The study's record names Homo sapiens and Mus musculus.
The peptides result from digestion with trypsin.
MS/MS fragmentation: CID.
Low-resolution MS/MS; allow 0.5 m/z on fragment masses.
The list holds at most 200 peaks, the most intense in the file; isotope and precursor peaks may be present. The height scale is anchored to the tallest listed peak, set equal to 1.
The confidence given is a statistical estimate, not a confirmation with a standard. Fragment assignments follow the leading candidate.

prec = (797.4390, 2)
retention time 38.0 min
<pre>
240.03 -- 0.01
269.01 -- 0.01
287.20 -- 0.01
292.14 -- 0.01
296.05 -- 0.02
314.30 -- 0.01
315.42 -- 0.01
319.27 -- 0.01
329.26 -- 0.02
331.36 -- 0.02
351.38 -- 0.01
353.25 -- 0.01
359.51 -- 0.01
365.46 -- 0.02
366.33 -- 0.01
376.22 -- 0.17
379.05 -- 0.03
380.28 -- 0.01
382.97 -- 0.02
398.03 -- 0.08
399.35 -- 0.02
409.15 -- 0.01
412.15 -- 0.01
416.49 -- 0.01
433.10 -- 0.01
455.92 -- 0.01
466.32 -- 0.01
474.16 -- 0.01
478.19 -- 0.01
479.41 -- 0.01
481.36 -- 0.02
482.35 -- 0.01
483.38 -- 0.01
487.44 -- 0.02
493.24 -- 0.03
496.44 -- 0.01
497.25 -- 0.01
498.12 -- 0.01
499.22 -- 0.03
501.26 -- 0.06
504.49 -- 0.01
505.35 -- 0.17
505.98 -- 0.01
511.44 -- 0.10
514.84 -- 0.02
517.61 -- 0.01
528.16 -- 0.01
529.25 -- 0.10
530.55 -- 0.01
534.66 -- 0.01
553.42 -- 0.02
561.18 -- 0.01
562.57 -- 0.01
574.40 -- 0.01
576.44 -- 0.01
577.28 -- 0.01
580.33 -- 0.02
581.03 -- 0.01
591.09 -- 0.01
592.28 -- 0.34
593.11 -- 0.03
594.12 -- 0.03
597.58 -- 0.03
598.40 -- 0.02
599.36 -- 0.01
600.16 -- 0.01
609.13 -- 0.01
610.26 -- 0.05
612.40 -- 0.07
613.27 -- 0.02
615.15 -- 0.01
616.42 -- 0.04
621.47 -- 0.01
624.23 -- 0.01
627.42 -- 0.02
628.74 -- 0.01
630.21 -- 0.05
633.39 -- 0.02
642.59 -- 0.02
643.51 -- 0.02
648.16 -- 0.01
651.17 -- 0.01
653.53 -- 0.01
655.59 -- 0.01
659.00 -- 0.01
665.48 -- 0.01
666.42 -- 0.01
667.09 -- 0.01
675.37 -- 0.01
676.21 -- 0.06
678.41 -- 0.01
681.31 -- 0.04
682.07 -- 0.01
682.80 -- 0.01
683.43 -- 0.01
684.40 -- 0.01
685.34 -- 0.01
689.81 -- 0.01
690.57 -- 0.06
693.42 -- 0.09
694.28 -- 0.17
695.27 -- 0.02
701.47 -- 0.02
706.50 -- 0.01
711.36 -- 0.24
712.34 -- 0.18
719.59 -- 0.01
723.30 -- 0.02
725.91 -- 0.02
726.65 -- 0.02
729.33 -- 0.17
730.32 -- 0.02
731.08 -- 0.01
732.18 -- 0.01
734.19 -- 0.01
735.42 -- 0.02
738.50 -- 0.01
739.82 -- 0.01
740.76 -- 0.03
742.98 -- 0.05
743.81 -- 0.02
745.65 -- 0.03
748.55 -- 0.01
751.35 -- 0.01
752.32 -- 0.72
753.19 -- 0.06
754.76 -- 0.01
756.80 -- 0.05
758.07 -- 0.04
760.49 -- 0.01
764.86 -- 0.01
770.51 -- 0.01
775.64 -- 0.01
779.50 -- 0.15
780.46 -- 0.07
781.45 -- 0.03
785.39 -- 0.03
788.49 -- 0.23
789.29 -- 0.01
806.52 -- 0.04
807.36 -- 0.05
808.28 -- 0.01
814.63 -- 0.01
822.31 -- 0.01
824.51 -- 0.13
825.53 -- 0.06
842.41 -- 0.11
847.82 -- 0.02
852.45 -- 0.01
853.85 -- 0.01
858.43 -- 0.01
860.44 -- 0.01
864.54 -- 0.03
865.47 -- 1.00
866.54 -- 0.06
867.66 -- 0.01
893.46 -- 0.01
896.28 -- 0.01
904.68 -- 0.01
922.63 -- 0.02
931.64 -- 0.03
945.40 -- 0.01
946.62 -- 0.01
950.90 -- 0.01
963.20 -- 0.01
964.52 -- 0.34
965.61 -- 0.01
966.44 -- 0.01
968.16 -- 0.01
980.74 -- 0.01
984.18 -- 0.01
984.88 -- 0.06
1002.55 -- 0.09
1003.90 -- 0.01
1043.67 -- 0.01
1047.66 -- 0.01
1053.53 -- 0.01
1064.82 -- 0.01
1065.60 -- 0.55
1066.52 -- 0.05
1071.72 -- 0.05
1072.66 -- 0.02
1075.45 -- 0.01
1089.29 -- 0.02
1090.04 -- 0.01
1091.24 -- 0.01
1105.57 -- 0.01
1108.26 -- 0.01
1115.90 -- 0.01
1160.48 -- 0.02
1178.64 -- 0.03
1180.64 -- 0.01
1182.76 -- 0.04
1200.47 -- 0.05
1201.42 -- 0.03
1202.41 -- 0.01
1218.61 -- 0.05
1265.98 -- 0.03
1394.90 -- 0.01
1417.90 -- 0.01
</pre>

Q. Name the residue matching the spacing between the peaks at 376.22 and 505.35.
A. A residue mass of 129.04, that of glutamate (E), matches the observed gap of 129.13.

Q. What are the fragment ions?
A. 865.47: y5 | 752.32: y4 | 1065.60: y7 | 592.28: y3 | 964.52: y6 | 711.36: b7-H2O | 788.49: prec-H2O++ | 505.35: y2 | 729.33: b7 | 376.22: y1 | 824.51: b8-H2O | 842.41: b8 | 529.25: b5 | 1002.55: b9 | 398.03: b4-H2O | 612.40: b6-H2O | 753.19: y4 iso1 | 866.54: y5 iso1 | 501.26: a5 | 1066.52: y7 iso1 | 630.21: b6 | 1218.61: b11 | 1200.47: b11-H2O | 593.11: y3 iso1 | 1201.42: b11-H2O iso1 | 1178.64: y8 | 633.39: y9++ | 730.32: b7 iso1 | 965.61: y6 iso1

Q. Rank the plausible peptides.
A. {"ITNSLTVLC[Carbamidomethyl]SEK[TMT6plex]": "99%"}

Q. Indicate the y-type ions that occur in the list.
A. y1, y2, y3, y4, y5, y6, y7, y8 and y9.

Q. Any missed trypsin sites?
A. No.

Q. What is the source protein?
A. Eukaryotic translation initiation factor 3 subunit J (EIF3J, O75822, Homo sapiens), residues 199 to 210 (shared; other genes: 3).